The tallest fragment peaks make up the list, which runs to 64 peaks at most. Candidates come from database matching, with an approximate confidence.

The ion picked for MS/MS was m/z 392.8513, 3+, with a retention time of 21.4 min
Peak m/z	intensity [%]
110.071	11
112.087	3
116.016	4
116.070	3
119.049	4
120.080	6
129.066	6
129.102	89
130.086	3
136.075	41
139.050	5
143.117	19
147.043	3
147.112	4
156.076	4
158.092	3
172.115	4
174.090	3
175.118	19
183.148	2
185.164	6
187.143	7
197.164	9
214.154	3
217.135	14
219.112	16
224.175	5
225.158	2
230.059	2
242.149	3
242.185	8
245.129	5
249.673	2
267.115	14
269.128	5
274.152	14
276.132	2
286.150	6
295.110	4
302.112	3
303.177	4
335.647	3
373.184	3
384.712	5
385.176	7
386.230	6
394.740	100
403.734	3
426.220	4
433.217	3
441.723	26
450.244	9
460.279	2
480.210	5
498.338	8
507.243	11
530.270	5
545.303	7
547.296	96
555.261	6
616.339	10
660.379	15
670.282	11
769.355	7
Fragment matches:
| m/z | ion |
|---|---|
| 110.07 | imm H |
| 112.09 | imm R-17 |
| 136.08 | imm Y |
| 158.09 | y1-17 |
| 175.12 | y1 |
| 267.12 | a2 |
| 269.13 | y4-18(2+) |
| 295.11 | b2 |
| 335.65 | y5(2+) |
| 426.22 | y3 |
| 441.72 | y7(2+) |
| 507.24 | y8(2+) |
| 555.26 | y4 |
| 670.28 | y5 |
| 769.36 | y6 |
Peptide: YMIVDEGH[Carbamidomethyl]R
Match probability: 0.70
Neutral mass: 1175.532 Da

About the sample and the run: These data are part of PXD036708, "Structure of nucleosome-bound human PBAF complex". The biological source of the sample is Homo sapiens. Conditions of this sample: strain: Expi293F; material: purified recombinant PBAF complex bound to acetylated nucleosome; treatment: DSS cross-linking with ADP-BeF3. Proteins were cut into peptides with trypsin. Spectra were acquired by HCD fragmentation; the instrument was Q Exactive.